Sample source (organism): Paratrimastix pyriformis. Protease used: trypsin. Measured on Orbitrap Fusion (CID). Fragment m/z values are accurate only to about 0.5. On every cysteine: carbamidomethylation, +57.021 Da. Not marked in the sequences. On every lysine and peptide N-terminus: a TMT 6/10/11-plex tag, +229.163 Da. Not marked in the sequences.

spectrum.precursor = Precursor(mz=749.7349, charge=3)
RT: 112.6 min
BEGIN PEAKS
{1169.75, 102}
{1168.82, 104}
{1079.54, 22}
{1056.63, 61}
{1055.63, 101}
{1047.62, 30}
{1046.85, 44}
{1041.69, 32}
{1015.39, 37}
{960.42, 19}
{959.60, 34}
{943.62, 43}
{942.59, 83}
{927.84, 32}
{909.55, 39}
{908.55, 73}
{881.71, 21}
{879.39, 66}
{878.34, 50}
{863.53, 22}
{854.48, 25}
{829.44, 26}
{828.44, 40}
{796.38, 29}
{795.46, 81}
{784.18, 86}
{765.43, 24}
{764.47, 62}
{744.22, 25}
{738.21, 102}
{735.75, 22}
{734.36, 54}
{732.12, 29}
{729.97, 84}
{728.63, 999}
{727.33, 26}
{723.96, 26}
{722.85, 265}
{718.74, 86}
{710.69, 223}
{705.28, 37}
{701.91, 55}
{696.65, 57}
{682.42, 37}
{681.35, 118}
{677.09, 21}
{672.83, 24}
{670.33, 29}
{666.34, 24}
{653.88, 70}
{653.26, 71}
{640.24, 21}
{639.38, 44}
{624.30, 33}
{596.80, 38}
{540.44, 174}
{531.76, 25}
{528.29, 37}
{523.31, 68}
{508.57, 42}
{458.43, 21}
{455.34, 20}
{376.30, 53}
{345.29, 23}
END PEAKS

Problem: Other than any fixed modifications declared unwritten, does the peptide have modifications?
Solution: Yes - oxidation on M11.

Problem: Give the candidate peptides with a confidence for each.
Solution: TTAYELFLHNM(ox)GTFK 99%

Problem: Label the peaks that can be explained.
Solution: {"376.30": "y1", "523.31": "y2", "681.35": "y4", "828.44": "y5", "942.59": "y6", "1079.54": "y7", "540.44": "y7^2", "666.34": "b4", "795.46": "b5", "1055.63": "b7", "1168.82": "b8", "710.69": "b10^2", "784.18": "b11^2", "682.42": "y4 isotope", "796.38": "b5 isotope", "829.44": "y5 isotope", "943.62": "y6 isotope", "1056.63": "b7 isotope"}

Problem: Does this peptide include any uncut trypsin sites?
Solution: No site was missed.

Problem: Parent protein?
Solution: Eukaryotic translation initiation factor 4E type (PAPYR_12485, A0ABQ8U1T4), residues 26 to 40.

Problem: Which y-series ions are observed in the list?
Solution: y1, y2, y4, y5, y6 and y7.